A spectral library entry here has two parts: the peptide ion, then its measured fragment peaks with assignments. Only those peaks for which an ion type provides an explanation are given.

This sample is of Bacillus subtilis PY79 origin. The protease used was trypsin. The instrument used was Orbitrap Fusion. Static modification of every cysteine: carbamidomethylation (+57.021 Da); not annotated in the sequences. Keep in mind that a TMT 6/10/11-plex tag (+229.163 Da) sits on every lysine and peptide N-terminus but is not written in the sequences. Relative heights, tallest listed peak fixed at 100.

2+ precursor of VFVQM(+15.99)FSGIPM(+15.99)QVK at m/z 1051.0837
picco 101.071: 2 "immonium Q"
picco 120.081: 2 "immonium F"
picco 230.171: 65 "tag ion"
picco 301.245: 34 "a_1"
picco 329.240: 52 "b_1"
picco 373.155: 3 "int. PM(+15.99)Q"
picco 375.204: 2 "int. FVQ"
picco 376.277: 38 "y_1"
picco 448.314: 15 "a_2"
picco 475.346: 17 "y_2"
picco 476.309: 65 "b_2"
picco 547.383: 20 "a_3"
picco 575.378: 39 "b_3"
picco 585.396: 3 "y_3-H2O"
picco 586.379: 7 "y_3-NH3"
picco 603.405: 13 "y_3"
picco 675.441: 10 "a_4"
picco 703.437: 38 "b_4"
picco 783.496: 100 "y_5-CH4SO"
picco 786.473: 13 "b_5-CH4SO"
picco 847.493: 16 "y_5"
picco 850.472: 3 "b_5"
picco 896.579: 4 "y_6-CH4SO"
picco 933.543: 10 "b_6-CH4SO"
picco 953.604: 4 "y_7-CH4SO"
picco 1020.577: 14 "b_7-CH4SO"
picco 1040.630: 7 "y_8-CH4SO"
picco 1077.598: 22 "b_8-CH4SO"
picco 1141.592: 6 "b_8"
picco 1190.678: 21 "b_9-CH4SO"
Probability: 99%

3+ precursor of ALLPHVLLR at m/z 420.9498
picco 110.071: 13 "immonium H"
picco 158.093: 5 "y_1-NH3"
picco 175.119: 24 "y_1"
picco 185.165: 4 "int. VL-CO"
picco 199.181: 6 "int. LL-CO"
picco 207.124: 6 "int. PH-CO"
picco 209.140: 9 "int. HV-CO"
picco 213.160: 6 "int. VL"
picco 227.176: 3 "int. LL"
picco 230.171: 8 "tag ion"
picco 235.119: 15 "int. PH"
picco 237.135: 8 "int. HV"
picco 271.177: 12 "y_2-NH3"
picco 273.213: 9 "a_1"
picco 288.204: 5 "y_2"
picco 301.208: 46 "b_1"
picco 334.188: 4 "int. PHV"
picco 350.220: 3 "int. HVL"
picco 384.262: 5 "y_3-NH3"
picco 386.298: 18 "a_2"
picco 401.288: 22 "y_3"
picco 414.293: 98 "b_2"
picco 447.273: 2 "int. LPHV"
picco 463.304: 2 "int. HVLL"
picco 483.330: 2 "y_4-NH3"
picco 499.382: 11 "a_3"
picco 500.357: 42 "y_4"
picco 527.377: 100 "b_3"
picco 560.358: 1 "int. PHVLL"
picco 620.390: 3 "y_5-NH3"
picco 624.431: 3 "b_4"
picco 637.417: 37 "y_5"
picco 717.444: 1 "y_6-NH3"
picco 733.497: 5 "a_5"
picco 734.470: 19 "y_6"
picco 761.489: 7 "b_5"
picco 847.553: 1 "y_7"
Probability: 99%